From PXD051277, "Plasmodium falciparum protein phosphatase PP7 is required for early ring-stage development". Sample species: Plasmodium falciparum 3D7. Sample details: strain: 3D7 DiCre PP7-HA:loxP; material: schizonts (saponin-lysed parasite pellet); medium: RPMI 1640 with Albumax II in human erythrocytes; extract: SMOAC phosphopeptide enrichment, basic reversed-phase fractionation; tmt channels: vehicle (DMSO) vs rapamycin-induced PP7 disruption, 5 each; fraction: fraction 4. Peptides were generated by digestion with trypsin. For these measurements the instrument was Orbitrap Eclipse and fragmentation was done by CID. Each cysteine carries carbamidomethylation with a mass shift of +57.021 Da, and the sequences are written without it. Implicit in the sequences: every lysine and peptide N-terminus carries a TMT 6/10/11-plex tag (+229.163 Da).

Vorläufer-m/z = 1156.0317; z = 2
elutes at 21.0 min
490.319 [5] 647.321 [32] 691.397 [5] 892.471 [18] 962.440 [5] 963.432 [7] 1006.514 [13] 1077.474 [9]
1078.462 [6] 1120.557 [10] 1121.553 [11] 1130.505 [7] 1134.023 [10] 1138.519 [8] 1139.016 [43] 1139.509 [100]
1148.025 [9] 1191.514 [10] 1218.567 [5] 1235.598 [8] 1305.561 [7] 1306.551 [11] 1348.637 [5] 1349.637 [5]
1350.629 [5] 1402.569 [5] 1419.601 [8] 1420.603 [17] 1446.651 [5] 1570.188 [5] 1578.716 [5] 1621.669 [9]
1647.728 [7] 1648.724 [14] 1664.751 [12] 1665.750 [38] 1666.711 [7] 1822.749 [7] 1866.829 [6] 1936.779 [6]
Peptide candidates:
- TNSDSNNNN(+0.98)NNSNSNNK (toss-up)
- TNSDSNNN(+0.98)NNNSNSNNK (long shot)
- TNSDSNN(+0.98)NNNNSNSNNK (long shot)
Positional isomers that this scan does not fully resolve.
From protein: ubiquitinyl hydrolase 1 (PF3D7_0403500, Q8I1Z5); Protein's organism: Plasmodium falciparum; Measured neutral mass: 2310.049 Da
Peak identities (top candidate): {"y2": 490.32, "y4": 691.40, "y6": 892.47, "y7": 1006.51, "y8": 1120.56, "y9": 1235.60, "y10": 1349.64, "y13": 1664.75, "y15": 1866.83, "b4": 647.32, "b7": 962.44, "b9": 1191.51, "b10": 1305.56, "b11": 1419.60, "y9-NH3": 1218.57, "y11-NH3": 1446.65, "y13-NH3": 1647.73, "b11-NH3": 1402.57, "y8 13C": 1121.55}